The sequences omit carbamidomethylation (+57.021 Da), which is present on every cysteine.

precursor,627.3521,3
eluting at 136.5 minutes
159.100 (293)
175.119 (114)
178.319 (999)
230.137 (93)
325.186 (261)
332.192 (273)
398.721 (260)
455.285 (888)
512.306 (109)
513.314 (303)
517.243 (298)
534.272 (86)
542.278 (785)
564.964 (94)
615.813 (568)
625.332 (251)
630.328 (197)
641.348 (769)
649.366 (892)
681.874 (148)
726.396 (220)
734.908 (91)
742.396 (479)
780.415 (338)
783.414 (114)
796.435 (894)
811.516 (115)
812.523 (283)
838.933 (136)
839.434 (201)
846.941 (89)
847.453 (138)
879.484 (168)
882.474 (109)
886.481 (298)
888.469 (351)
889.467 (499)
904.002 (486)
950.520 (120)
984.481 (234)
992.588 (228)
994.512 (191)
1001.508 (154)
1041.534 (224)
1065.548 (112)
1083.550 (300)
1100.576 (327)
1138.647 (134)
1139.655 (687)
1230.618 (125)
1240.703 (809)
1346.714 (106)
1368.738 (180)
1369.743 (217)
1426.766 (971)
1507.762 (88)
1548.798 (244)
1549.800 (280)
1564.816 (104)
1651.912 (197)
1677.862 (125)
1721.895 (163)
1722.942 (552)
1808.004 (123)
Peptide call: GLLEQLIAHFTEGKPAR (prob. 0.99)
Elemental formula: C85H138N24O24 | Calculated monoisotopic mass: 1879.0316 Da | Error: +1.5 ppm | Bonds covered: 10 of 16 | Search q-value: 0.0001 | Stretches of unproven order: L3-E4, Q5-H9, K14-P15
Assigned peaks: {"175.119": "y1", "159.100": "z1", "230.137": "z2", "455.285": "z4", "512.306": "z5", "641.348": "z6", "742.396": "z7", "889.467": "z8", "726.396": "z13(2+)", "847.453": "z15(2+)", "904.002": "z16(2+)", "992.588": "c9", "1139.655": "c10", "1240.703": "c11", "1369.743": "c12", "1426.766": "c13", "1651.912": "c15", "1722.942": "c16", "513.314": "z5+H", "1808.004": "z16+H", "1138.647": "c10-H", "1368.738": "c12-H"}
Further peaks fit a co-eluting peptide: SVQAMLPAADVFPYTIR (3+), giving b5 517.243, b6 630.328, y5 649.366, y6 796.435, b10 984.481, b11 1083.550, b12 1230.618, y14 1564.816

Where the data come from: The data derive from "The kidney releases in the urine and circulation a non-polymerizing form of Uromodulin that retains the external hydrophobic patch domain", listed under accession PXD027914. The sample: organism: Homo sapiens; method: Orbitrap Fusion Lumos, trypsin digest, EThcD. Digestion was done with trypsin. Ion dissociation was performed by EThcD.